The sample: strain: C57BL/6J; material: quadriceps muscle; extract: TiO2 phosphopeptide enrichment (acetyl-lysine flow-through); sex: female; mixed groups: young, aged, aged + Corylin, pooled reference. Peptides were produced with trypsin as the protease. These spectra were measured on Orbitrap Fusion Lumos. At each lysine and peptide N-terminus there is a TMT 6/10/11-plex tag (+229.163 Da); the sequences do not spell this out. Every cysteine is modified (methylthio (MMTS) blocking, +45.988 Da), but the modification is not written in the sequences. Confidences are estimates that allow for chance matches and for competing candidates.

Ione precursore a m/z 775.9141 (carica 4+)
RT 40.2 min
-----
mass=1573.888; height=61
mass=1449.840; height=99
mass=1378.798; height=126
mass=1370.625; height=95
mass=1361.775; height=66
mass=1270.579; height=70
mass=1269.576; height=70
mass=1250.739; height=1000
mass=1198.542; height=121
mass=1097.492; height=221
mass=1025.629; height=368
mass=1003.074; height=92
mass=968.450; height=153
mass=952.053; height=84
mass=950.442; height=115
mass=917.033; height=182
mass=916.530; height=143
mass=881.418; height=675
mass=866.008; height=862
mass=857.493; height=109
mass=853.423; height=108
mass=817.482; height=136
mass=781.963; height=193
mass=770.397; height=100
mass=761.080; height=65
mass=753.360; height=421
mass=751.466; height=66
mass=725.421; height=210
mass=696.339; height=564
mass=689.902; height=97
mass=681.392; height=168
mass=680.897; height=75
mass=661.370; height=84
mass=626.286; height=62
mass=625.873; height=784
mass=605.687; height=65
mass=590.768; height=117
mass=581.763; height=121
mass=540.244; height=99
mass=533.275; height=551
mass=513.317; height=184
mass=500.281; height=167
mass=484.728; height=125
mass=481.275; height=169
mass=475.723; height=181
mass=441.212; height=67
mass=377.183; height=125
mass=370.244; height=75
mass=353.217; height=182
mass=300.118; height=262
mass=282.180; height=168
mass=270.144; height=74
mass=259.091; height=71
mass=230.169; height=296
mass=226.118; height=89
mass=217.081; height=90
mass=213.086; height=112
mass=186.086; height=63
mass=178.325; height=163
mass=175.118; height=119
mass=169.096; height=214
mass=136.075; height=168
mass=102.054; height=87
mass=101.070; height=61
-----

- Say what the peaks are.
  175.118 -> y1; 500.281 -> y4; 1025.629 -> y7; 513.317 -> y7^2; 1250.739 -> y9; 625.873 -> y9^2; 1378.798 -> y10; 689.902 -> y10^2; 1449.840 -> y11; 725.421 -> y11^2; 781.963 -> y12^2; 817.482 -> y13^2; 866.008 -> y14^2; 916.530 -> y15^2; 952.053 -> y16^2; 533.275 -> b3; 696.339 -> b4; 753.360 -> b5; 881.418 -> b6; 968.450 -> b7; 1097.492 -> b8; 1198.542 -> b9; 1269.576 -> b10; 1370.625 -> b11; 1361.775 -> y10-NH3; 680.897 -> y10-H2O^2; 681.392 -> y10-NH3^2; 857.493 -> y14-NH3^2; 950.442 -> b7-H2O; 853.423 -> a6; 169.096 -> internal-PA; 186.086 -> internal-GQ; 217.081 -> internal-SE; 226.118 -> internal-QP; 270.144 -> internal-ATP; 282.180 -> internal-PAL; 353.217 -> internal-PALA; 481.275 -> internal-PALAQ; 751.466 -> internal-PQPAK; 101.070 -> Imm-Q; 102.054 -> Imm-E; 136.075 -> Imm-Y; 230.169 -> intact tag; 917.033 -> y15^2 iso1; 1270.579 -> b10 iso1

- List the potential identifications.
  TSDYGQSETATPALAQPQPAKPVER [99%]

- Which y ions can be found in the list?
  y1, y4, y7, y9, y10, y11, y12, y13, y14, y15 and y16.

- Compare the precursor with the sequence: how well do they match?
  The calculated m/z comes out at 775.9133, for an error of +1.0 ppm.

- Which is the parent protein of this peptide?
  Nebulin (Neb, A0A571BF58), residues 39 to 63; number of other genes with the same peptide: 1.

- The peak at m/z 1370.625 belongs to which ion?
  m/z 1370.625 = b11; the first 11 residues (TSDYGQSETAT), charge 1+.